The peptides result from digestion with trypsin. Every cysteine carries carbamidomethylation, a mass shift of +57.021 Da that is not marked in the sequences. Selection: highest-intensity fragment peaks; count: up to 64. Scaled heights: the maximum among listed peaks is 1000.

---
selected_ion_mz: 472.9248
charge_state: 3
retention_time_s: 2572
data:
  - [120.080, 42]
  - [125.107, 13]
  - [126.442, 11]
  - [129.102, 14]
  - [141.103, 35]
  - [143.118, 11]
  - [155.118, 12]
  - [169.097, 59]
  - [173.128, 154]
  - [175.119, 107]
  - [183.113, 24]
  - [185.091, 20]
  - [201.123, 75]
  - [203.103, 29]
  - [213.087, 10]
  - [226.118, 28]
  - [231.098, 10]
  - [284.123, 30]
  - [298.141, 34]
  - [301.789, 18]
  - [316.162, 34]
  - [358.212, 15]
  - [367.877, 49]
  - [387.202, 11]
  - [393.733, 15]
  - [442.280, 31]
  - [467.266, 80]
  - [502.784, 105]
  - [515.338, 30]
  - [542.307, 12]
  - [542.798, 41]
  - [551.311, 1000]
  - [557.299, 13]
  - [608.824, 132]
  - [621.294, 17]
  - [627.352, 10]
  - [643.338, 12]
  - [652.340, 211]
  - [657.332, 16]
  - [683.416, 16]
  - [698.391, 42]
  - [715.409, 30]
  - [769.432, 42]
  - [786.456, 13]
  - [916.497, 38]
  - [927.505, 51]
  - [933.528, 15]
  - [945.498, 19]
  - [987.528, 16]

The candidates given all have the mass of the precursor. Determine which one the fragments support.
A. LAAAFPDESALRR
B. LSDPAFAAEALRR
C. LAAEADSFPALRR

Option B.

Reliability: 99%
Annotated peaks: {"120.080": "imm. F", "141.103": "internal PA-CO", "169.097": "internal PA", "173.128": "a2+", "175.119": "y1+", "183.113": "b2-H2O+", "185.091": "internal DP-CO", "201.123": "b2+", "213.087": "internal DP", "284.123": "internal DPA", "298.141": "b3-H2O+", "358.212": "y6++", "367.877": "y10+++", "387.202": "internal PAFA", "393.733": "y7++", "467.266": "y8++", "502.784": "y9++", "515.338": "y4+", "542.307": "y10-H2O++", "542.798": "y10-NH3++", "551.311": "y10++", "608.824": "y11++", "627.352": "y5-NH3+", "643.338": "y12-H2O++", "652.340": "y12++", "698.391": "y6-NH3+", "769.432": "y7-NH3+", "786.456": "y7+", "916.497": "y8-NH3+", "933.528": "y8+", "987.528": "y9-NH3+"}